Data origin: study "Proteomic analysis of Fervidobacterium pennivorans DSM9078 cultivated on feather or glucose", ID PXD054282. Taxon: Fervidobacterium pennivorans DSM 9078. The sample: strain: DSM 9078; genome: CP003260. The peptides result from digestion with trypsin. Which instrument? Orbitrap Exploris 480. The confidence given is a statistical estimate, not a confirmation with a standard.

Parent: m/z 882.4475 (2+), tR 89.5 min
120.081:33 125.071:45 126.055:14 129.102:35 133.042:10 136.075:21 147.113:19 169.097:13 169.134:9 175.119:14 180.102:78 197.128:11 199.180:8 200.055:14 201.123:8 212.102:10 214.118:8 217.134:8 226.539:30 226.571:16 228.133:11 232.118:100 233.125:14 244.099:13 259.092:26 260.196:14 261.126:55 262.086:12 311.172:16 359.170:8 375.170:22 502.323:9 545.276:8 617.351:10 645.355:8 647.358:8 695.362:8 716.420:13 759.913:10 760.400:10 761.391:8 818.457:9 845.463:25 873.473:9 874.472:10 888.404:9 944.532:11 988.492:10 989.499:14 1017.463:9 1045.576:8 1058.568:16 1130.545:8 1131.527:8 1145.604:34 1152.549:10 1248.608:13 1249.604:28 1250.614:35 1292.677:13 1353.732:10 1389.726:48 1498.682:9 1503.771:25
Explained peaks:
  147.11 y1+ +K
  260.20 y2+ +I
  502.32 y4+ +EI
  617.35 y5+ +D
  716.42 y6+ +V
  845.46 y7+ +E
  944.53 y8+ +V
  1058.57 y9+ +N
  1145.60 y10+ +S
  1292.68 y11+ +F
  1389.73 y12+ +P
  695.36 y12++
  1503.77 y13+ +N
  261.13 b2+ +LM(ox)
  375.17 b3+ +N
  129.10 y1-H2O+
  197.13 b2-CH4SO+
  311.17 b3-CH4SO+
  359.17 int. NPF
  545.28 int. PFSNV
  120.08 immonium F
Peptide: LM(ox)NPFSNVEVDEIIK
Certainty: high
Also possible: n/a
Mods: oxidation on M2 | Monoisotopic mass: 1762.8811 Da | Error: -0.4 ppm | Bond coverage: 12 of 14 | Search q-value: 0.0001 | Organism: Fervidobacterium pennivorans